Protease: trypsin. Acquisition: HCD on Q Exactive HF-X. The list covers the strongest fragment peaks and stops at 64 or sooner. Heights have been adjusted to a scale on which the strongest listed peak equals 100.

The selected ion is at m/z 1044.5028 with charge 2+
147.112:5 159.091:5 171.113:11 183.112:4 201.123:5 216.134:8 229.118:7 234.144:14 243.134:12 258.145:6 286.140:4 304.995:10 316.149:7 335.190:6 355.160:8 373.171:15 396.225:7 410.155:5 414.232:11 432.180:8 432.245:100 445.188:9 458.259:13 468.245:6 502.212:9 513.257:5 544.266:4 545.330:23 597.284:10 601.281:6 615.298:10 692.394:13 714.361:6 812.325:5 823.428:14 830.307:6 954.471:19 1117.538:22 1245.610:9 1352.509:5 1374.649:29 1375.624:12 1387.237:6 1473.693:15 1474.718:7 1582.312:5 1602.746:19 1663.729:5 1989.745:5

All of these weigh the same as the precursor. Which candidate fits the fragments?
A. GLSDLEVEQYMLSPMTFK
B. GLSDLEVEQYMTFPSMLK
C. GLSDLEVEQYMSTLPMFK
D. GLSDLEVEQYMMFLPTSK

Option: D; peptide: GLSDLEVEQYMMFLPTSK. Count the b and y ions that match: 13 for A, 13 for B, 13 for C and 18 for D.

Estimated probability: 99%
Ions assigned: y1 at 147.112, b2 at 171.113, internal LS-H2O at 183.112, internal LS at 201.123, y2-H2O at 216.134, internal DL at 229.118, y2 at 234.144, internal LE at 243.134, b3 at 258.145, internal PTS at 286.140, internal LSD at 316.149, y3 at 335.190, b4-H2O at 355.160, b4 at 373.171, internal MMF at 410.155, y4-H2O at 414.232, y4 at 432.245, b5-H2O at 468.245, y5 at 545.330, b6-H2O at 597.284, b6 at 615.298, y6 at 692.394, b7 at 714.361, y7 at 823.428, y8 at 954.471, y9 at 1117.538, y10 at 1245.610, y11 at 1374.649, y12 at 1473.693, y13 at 1602.746